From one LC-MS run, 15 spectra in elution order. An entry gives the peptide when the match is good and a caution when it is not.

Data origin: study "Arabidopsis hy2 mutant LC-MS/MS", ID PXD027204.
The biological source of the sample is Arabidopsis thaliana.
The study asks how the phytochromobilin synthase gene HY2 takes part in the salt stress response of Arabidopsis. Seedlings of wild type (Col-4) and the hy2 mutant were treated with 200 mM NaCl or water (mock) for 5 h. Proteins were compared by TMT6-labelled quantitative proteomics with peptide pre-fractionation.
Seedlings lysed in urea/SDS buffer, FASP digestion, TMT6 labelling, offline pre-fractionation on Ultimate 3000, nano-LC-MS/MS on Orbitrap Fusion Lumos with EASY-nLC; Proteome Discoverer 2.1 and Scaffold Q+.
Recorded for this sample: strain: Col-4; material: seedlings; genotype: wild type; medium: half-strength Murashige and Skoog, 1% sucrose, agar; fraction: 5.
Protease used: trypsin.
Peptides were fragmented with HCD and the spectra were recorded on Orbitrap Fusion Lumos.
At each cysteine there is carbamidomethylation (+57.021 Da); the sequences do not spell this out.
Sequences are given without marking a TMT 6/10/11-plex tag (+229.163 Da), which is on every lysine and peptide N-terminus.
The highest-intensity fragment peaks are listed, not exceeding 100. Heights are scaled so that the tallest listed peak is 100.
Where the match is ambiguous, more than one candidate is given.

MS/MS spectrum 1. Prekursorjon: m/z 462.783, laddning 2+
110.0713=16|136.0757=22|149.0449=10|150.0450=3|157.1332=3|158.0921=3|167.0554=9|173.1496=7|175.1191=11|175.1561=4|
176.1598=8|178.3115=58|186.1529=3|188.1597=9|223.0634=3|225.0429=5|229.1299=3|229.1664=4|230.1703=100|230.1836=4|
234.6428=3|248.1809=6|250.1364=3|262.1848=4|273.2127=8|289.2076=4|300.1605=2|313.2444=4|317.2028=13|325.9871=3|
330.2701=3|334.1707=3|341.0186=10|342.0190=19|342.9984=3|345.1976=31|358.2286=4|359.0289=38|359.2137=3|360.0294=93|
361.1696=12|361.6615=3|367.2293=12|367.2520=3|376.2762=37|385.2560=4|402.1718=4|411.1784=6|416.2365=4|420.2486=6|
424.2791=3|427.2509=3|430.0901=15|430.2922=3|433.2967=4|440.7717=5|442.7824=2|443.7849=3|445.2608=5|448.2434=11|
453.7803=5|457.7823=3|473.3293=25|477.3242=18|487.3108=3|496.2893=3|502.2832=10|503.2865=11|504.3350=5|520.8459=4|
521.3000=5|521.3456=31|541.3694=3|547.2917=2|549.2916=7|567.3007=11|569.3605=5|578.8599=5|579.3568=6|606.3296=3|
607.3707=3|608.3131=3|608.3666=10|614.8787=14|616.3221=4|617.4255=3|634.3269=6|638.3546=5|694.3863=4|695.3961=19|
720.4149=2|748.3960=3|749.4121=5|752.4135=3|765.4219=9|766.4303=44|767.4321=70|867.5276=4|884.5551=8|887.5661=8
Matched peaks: -
Top candidate: no confident match
Neutral mass: 923.551 Da

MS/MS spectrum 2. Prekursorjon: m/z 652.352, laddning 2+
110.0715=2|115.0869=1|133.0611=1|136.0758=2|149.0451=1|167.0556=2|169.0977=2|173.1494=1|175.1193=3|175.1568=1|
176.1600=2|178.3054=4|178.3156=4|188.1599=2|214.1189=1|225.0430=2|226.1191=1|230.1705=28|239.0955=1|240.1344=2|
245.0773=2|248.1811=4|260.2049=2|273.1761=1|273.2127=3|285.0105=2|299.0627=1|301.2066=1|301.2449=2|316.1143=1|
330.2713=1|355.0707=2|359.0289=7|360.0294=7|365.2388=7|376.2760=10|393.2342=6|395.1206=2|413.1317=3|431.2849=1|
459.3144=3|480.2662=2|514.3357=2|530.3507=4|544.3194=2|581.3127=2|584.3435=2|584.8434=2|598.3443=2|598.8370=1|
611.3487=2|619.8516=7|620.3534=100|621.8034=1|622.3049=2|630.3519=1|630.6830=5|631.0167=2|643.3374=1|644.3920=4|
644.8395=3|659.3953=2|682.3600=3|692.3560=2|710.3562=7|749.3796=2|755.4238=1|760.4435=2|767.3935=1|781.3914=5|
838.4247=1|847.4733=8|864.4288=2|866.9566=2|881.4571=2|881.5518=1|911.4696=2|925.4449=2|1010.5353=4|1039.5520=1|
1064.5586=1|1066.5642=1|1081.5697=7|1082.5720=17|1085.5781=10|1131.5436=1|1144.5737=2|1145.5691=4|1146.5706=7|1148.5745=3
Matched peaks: 376.2760 = y1, 911.4696 = y6, 393.2342 = b1, 480.2662 = b2, 581.3127 = b3, 710.3562 = b4, 781.3914 = b5, 459.3144 = y2-CH4SO, 530.3507 = y3-CH4SO, 659.3953 = y4-CH4SO, 760.4435 = y5-CH4SO, 847.4733 = y6-CH4SO, 864.4288 = b6-CH4SO, 365.2388 = a1, 682.3600 = a4, 620.3534 = parent-CH4SO²⁺, 136.0758 = imm Y, 230.1705 = intact tag
Top candidate: YSTEAM(ox)K (likely)
Neutral mass: 1302.689 Da

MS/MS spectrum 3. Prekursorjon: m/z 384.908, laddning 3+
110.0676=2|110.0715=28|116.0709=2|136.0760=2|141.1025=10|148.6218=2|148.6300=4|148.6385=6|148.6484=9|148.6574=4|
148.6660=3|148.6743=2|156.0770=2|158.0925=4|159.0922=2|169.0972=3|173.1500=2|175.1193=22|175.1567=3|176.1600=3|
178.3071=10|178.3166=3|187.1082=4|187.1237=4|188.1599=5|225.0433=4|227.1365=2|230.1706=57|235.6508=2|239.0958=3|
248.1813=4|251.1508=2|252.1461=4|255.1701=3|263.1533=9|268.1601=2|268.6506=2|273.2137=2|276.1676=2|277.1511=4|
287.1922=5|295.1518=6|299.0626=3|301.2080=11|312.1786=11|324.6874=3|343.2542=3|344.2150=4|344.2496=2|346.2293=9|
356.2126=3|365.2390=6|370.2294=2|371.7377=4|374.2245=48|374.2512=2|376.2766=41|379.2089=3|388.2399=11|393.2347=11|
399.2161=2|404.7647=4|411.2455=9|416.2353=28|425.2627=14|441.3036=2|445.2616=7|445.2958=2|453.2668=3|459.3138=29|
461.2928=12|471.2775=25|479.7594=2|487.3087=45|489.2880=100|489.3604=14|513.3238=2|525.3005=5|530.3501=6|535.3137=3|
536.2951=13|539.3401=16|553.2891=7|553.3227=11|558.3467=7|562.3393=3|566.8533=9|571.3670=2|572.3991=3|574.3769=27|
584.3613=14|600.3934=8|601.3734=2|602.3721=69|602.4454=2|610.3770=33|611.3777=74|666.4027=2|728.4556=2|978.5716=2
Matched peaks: 175.1193 = y1, 312.1786 = y2, 425.2627 = y3, 553.3227 = y4, 666.4027 = y5, 287.1922 = b1, 374.2245 = b2, 487.3087 = b3, 600.3934 = b4, 728.4556 = b5, 158.0925 = y1-NH3, 295.1518 = y2-NH3, 535.3137 = y4-H2O, 536.2951 = y4-NH3, 268.6506 = y4-NH3²⁺, 356.2126 = b2-H2O, 346.2293 = a2, 459.3138 = a3, 572.3991 = a4, 379.2089 = internal QIH, 110.0715 = imm H, 230.1706 = intact tag
Top candidate: GSIIQIHR (near certain)
Calculated mass: 1151.6978 Da; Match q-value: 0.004; Neutral mass: 1151.702 Da; Residues the ladder does not order: none

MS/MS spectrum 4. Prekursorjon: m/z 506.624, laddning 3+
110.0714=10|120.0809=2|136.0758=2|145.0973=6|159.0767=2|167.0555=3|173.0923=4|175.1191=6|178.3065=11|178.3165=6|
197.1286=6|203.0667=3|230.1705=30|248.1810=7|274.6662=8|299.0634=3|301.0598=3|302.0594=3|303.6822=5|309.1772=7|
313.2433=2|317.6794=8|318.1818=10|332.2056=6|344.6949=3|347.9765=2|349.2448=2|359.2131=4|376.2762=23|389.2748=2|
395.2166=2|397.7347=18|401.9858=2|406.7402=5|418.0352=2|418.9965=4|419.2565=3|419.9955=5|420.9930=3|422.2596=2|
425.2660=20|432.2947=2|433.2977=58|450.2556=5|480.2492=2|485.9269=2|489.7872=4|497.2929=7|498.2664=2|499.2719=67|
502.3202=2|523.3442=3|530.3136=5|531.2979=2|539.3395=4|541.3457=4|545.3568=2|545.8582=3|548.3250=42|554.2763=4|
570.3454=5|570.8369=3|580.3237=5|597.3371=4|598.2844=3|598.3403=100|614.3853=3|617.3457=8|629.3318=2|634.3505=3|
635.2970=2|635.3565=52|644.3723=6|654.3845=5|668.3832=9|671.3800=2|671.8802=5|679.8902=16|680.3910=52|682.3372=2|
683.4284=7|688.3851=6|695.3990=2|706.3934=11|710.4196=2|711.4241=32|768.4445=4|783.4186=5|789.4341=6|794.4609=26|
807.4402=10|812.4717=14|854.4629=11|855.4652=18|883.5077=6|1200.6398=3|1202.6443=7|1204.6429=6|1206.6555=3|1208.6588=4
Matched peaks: -
Top candidate: no reliable match
Neutral mass: 1516.850 Da

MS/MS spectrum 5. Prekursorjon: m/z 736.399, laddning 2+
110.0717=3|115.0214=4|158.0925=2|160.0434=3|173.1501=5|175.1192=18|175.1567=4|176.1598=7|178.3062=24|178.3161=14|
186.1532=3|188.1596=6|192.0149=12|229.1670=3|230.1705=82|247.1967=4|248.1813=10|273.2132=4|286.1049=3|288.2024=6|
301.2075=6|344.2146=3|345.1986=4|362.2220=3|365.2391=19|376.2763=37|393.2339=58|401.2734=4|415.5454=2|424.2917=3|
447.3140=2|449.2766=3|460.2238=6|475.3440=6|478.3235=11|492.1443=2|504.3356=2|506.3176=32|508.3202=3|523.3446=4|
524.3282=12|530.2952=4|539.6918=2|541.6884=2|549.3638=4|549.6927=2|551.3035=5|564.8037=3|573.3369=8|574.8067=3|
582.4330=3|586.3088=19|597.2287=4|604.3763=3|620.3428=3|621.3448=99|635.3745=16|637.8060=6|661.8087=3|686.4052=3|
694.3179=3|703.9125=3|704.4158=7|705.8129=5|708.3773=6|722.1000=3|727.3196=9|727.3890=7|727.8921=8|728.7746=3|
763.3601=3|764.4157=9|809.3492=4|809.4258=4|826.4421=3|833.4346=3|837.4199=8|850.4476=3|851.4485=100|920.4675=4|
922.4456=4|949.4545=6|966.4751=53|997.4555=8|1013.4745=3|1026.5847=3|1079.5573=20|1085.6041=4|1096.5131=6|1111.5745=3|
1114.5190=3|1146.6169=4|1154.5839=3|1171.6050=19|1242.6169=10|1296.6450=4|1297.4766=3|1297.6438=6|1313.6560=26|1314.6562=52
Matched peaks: -
Top candidate: no peptide assigned
Neutral mass: 1470.783 Da

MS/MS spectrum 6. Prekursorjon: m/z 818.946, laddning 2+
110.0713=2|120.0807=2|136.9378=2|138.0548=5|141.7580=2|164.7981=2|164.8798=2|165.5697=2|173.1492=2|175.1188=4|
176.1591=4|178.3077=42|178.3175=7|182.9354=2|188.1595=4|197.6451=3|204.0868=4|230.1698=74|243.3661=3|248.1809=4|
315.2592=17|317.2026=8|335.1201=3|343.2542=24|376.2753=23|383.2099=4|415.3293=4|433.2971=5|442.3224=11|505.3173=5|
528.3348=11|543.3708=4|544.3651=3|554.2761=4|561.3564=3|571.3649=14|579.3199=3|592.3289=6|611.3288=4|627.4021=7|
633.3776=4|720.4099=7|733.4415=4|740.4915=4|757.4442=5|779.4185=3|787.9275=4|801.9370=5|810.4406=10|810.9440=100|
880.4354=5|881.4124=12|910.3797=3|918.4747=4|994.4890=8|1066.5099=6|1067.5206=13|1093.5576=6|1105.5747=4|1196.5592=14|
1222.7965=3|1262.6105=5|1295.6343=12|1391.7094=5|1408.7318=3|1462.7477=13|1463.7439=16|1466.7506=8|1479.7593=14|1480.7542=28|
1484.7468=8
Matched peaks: 376.2753 = y1, 505.3173 = y2, 633.3776 = y3, 720.4099 = y4, 880.4354 = y5, 1066.5099 = y6, 343.2542 = b1, 442.3224 = b2, 571.3649 = b3, 757.4442 = b4, 315.2592 = a1, 543.3708 = a3, 230.1698 = intact tag
Top candidate: IVEWCSQEK (near certain)
Calculated mass: 1635.8696 Da; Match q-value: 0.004; Neutral mass: 1635.877 Da; Residues the ladder does not order: none

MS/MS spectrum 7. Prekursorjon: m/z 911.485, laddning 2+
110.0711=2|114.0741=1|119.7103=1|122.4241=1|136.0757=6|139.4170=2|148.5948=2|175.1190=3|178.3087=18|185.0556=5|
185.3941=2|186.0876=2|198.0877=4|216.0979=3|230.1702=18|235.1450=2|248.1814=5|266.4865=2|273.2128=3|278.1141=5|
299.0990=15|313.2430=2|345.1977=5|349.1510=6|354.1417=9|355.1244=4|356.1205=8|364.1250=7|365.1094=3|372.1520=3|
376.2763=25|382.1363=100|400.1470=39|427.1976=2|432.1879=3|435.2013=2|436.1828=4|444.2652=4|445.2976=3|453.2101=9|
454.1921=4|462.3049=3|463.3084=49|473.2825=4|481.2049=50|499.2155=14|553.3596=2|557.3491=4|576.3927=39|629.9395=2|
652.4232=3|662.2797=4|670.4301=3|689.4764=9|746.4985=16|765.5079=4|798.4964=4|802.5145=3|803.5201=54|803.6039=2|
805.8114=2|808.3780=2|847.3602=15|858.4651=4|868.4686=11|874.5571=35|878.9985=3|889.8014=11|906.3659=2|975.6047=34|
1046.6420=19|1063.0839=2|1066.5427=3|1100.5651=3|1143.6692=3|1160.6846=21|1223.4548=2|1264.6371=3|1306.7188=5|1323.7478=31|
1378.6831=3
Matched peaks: -
Top candidate: no peptide assigned
Neutral mass: 1820.955 Da

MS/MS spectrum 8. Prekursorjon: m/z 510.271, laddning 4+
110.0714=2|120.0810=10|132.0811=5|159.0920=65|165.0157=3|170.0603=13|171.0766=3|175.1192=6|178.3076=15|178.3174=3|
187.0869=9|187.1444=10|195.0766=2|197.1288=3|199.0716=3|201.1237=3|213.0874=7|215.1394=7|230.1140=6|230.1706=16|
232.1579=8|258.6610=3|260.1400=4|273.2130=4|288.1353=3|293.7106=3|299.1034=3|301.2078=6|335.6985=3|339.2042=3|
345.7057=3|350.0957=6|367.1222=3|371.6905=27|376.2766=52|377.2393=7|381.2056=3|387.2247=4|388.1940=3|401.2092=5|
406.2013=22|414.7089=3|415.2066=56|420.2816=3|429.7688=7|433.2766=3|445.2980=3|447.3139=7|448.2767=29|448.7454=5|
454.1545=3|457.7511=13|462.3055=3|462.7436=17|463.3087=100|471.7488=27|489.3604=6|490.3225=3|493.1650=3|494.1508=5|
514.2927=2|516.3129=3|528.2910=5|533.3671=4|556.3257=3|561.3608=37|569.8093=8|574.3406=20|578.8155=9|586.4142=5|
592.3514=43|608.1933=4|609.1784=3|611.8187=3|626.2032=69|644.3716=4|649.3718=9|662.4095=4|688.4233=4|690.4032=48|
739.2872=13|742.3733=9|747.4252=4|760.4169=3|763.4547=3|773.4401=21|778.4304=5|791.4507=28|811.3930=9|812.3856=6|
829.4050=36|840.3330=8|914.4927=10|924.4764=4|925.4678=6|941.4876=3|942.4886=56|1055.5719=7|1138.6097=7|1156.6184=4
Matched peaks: -
Top candidate: unidentified
Neutral mass: 2037.055 Da

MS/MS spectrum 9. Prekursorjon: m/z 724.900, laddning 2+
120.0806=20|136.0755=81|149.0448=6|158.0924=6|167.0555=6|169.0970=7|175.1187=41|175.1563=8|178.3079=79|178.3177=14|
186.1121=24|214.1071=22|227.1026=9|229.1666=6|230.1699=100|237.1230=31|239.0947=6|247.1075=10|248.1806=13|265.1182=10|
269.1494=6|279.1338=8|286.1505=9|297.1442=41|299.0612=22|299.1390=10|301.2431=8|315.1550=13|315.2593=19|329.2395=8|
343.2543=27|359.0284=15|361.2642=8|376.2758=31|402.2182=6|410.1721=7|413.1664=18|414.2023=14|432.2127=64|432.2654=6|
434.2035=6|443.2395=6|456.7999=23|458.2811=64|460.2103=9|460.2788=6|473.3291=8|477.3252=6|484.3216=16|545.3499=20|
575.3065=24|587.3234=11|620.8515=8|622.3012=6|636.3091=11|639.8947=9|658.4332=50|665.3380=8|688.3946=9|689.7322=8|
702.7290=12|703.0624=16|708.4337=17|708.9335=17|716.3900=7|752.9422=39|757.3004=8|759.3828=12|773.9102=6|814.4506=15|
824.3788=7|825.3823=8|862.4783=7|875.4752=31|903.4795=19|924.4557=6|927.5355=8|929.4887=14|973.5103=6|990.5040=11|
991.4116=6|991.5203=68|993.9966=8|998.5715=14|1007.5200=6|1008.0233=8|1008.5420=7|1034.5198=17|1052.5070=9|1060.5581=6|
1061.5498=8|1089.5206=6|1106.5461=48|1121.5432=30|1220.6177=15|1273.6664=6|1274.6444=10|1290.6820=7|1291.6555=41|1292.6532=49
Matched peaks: 175.1187 = y1, 862.4783 = y7, 991.5203 = y8, 1106.5461 = y9, 343.2543 = b1, 458.2811 = b2, 587.3234 = b3, 814.4506 = b5, 927.5355 = b6, 998.5715 = b7, 158.0924 = y1-NH3, 286.1505 = y2-H2O, 434.2035 = y3-NH3, 973.5103 = y8-H2O, 1089.5206 = y9-NH3, 315.2593 = a1, 716.3900 = parent-NH3²⁺, 120.0806 = imm F, 230.1699 = intact tag
Top candidate: IDELNIAFER (very likely)
Calculated mass: 1447.7874 Da; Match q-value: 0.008; Neutral mass: 1447.785 Da; Residues the ladder does not order: L4-N5, F8-E9

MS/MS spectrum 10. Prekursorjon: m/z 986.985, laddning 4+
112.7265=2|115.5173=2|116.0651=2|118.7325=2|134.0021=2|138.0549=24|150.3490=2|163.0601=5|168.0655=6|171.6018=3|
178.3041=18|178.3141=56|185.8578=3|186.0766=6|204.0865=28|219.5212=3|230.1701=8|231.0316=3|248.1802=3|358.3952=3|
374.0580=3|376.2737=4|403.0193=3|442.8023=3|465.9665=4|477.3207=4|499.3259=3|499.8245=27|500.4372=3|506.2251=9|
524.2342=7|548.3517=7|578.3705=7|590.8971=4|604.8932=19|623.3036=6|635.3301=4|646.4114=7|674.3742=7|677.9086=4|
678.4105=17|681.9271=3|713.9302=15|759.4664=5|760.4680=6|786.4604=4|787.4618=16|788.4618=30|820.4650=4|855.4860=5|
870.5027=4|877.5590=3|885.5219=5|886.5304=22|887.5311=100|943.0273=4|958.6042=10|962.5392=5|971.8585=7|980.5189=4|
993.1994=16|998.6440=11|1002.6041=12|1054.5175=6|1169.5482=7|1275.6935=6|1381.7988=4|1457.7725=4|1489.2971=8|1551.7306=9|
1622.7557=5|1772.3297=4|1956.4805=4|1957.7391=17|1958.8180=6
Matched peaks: -
Top candidate: no reliable match
Neutral mass: 3943.911 Da

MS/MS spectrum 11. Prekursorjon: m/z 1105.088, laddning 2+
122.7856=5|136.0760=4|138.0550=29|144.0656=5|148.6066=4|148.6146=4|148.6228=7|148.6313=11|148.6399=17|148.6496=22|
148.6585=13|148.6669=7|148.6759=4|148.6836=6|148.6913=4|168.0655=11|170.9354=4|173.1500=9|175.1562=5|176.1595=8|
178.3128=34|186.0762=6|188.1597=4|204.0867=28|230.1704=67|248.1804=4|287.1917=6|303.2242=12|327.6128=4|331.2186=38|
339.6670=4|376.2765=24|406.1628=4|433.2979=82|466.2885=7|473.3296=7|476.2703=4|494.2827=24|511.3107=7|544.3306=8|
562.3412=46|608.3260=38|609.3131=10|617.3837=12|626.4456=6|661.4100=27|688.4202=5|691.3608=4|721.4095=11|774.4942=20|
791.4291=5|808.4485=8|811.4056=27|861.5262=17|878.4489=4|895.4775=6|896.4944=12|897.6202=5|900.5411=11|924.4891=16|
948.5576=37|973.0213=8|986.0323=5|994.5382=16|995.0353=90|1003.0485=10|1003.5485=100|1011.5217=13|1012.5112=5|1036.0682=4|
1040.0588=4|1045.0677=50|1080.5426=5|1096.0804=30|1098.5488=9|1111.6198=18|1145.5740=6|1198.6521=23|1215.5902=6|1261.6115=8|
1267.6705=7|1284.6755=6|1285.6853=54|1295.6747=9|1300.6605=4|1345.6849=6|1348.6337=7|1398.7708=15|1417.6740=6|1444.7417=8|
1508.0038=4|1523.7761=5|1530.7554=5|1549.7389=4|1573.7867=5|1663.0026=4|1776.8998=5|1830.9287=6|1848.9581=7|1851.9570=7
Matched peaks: -
Top candidate: not identified
Neutral mass: 2208.161 Da

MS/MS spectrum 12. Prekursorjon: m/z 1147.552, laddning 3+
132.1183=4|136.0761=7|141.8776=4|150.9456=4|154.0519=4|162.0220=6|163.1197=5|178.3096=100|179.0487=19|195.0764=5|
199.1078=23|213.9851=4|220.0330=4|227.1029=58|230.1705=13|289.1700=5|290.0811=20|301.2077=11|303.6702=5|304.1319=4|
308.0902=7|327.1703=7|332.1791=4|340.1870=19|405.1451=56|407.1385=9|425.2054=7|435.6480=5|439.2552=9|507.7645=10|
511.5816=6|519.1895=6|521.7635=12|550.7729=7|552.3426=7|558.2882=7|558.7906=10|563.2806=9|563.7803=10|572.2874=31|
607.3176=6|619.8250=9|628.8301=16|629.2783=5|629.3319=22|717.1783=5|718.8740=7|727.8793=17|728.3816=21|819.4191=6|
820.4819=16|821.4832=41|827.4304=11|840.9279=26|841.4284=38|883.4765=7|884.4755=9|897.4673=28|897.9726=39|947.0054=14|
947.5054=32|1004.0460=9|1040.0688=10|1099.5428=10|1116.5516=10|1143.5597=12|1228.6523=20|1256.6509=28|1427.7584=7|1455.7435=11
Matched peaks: 179.0487 = y1, 308.0902 = y2, 405.1451 = y3, 519.1895 = y4, 521.7635 = b6²⁺, 1143.5597 = b7, 572.2874 = b7²⁺, 1256.6509 = b8, 628.8301 = b8²⁺, 727.8793 = b10²⁺, 840.9279 = b12²⁺, 897.4673 = b13²⁺, 947.0054 = b14²⁺, 290.0811 = y2-H2O, 563.2806 = b7-H2O²⁺, 619.8250 = b8-H2O²⁺, 718.8740 = b10-H2O²⁺, 1228.6523 = a8, 340.1870 = internal PEL, 425.2054 = internal PTPE, 439.2552 = internal PELV, 552.3426 = internal PELVL, 136.0761 = imm Y, 230.1705 = intact tag, 563.7803 = b7-H2O²⁺ isotope, 629.3319 = b8²⁺ isotope, 728.3816 = b10²⁺ isotope, 841.4284 = b12²⁺ isotope, 897.9726 = b13²⁺ isotope, 947.5054 = b14²⁺ isotope
Top candidate: RENYSYTLPTPELVLASASVDDAEANPEC (very likely)
Calculated mass: 3439.6292 Da; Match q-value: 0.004; Neutral mass: 3439.634 Da; Residues the ladder does not order: R1-Y6, P9-T10, P11-E12, L15-A25

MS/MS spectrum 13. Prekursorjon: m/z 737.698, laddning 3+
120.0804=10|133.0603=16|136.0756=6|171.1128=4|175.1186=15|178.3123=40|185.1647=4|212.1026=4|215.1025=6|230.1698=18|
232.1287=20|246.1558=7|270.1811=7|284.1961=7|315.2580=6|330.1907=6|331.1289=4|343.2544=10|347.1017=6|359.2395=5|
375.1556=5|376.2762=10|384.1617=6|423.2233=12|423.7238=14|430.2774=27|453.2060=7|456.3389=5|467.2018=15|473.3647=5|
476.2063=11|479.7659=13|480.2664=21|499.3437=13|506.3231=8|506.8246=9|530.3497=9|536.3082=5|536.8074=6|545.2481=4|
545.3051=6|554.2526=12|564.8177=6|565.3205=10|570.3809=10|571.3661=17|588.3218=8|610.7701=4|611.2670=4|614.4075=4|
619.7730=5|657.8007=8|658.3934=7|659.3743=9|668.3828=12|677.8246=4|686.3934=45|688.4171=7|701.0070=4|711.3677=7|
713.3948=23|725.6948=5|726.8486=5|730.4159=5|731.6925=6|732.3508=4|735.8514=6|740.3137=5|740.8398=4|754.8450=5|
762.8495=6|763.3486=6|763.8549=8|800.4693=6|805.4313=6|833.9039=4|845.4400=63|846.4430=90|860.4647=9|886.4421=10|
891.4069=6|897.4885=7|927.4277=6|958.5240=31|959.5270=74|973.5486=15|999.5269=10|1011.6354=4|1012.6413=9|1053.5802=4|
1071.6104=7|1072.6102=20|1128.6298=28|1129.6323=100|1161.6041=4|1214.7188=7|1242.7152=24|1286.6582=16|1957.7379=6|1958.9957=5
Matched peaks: -
Top candidate: none found
Neutral mass: 2210.072 Da

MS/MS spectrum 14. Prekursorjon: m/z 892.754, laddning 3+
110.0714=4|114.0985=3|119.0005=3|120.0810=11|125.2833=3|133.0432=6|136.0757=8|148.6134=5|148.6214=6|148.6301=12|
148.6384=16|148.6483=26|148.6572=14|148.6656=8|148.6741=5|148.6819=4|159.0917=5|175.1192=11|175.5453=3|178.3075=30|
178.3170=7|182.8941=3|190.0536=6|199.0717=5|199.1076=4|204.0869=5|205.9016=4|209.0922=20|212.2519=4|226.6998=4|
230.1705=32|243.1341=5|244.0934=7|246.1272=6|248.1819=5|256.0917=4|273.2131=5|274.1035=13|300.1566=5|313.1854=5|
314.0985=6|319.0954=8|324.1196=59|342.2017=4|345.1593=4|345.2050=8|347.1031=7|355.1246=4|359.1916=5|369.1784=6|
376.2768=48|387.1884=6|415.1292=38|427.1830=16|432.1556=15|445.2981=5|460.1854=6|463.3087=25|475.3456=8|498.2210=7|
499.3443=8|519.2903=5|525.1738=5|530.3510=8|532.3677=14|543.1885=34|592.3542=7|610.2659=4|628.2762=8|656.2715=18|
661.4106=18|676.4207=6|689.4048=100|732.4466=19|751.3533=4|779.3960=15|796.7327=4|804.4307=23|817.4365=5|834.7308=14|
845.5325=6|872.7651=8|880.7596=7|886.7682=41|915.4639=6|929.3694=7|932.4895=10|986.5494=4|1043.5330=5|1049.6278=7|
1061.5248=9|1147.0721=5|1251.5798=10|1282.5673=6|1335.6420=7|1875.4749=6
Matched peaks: -
Top candidate: none found
Neutral mass: 2675.240 Da

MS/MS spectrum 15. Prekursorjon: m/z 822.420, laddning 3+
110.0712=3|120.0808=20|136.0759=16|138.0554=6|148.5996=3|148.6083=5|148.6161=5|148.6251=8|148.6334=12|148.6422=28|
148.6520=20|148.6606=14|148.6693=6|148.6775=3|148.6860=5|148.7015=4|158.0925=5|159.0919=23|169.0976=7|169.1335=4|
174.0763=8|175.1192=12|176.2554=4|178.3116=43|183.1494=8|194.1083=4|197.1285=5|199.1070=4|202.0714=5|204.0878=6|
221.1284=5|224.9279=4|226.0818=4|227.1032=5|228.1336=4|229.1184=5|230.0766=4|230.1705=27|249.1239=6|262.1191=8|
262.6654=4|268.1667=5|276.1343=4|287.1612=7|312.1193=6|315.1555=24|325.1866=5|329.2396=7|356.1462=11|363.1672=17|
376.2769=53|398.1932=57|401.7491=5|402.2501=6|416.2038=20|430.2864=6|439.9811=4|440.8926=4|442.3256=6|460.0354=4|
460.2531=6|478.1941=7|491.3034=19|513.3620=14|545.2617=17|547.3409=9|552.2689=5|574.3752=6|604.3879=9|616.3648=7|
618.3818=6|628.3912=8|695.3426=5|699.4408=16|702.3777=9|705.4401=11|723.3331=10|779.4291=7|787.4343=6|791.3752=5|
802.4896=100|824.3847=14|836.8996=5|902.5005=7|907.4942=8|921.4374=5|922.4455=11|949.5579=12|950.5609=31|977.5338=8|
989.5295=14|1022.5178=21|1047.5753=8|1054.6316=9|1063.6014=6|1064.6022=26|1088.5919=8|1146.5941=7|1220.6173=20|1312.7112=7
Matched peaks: 175.1192 = y1, 460.2531 = y4, 702.3777 = y6, 902.5005 = y8, 989.5295 = y9, 1088.5919 = y10, 430.2864 = b2, 616.3648 = b3, 779.4291 = b4, 907.4942 = b5, 1022.5178 = b6, 158.0925 = y1-NH3, 136.0759 = imm Y, 159.0919 = imm W, 230.1705 = intact tag
Top candidate: TVWYQDPEEVSSLLEAVDR (very likely)
Calculated mass: 2464.2325 Da; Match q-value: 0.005; Neutral mass: 2464.238 Da; Residues the ladder does not order: T1-V2, P7-E9, S12-L13, L14-E15, A16-D18